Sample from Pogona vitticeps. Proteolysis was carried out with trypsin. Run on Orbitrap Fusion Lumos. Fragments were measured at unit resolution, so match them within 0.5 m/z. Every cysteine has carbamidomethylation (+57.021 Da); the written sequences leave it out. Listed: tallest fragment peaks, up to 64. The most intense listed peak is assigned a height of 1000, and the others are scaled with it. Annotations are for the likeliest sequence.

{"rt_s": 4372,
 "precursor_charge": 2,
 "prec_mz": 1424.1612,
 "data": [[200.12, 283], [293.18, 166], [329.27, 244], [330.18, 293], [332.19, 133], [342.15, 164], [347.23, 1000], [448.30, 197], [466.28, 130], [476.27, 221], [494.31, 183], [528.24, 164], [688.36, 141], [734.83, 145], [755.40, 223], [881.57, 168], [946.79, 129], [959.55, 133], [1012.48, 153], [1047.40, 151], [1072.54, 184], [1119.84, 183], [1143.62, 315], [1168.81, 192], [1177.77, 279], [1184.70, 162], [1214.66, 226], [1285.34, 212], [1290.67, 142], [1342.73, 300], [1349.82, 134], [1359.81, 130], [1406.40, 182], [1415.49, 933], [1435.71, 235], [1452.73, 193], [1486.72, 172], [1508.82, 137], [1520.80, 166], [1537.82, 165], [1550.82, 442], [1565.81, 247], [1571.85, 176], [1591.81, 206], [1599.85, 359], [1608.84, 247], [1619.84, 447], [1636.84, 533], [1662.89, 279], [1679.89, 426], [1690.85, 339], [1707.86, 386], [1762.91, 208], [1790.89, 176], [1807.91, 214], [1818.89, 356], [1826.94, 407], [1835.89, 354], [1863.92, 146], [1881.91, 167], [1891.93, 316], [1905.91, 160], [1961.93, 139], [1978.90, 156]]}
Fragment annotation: 755.40 is y6, 1012.48 is y9, 1679.89 is y15, 1826.94 is y16, 1177.77 is y21^2, 200.12 is b2, 347.23 is b3, 494.31 is b4, 1452.73 is b12, 1565.81 is b13, 1636.84 is b14, 1707.86 is b15, 1835.89 is b16, 1662.89 is y15-NH3, 329.27 is b3-H2O, 330.18 is b3-NH3, 476.27 is b4-H2O, 688.36 is b6-H2O, 1435.71 is b12-NH3, 1619.84 is b14-NH3, 1690.85 is b15-NH3, 1818.89 is b16-NH3, 1905.91 is b17-NH3, 1961.93 is b18-H2O, 466.28 is a4, 1537.82 is a13, 1608.84 is a14, 1807.91 is a16, 1415.49 is p-H2O^2
First choice: QAFFPDEGEFQRLAAQSGLYESDEL
P(correct): 99%
Modified residues: none; Monoisotopic mass: 2846.3035 Da; Precursor error: +1.5 ppm; Source protein: Myotilin isoform X1 (MYOT, A0ABM5FLE2); Protein positions: 614-638; Species: Pogona vitticeps; Residues the ladder does not order: Q1-A2, P5-E9, Q11-R12, S17-L19, Y20-L25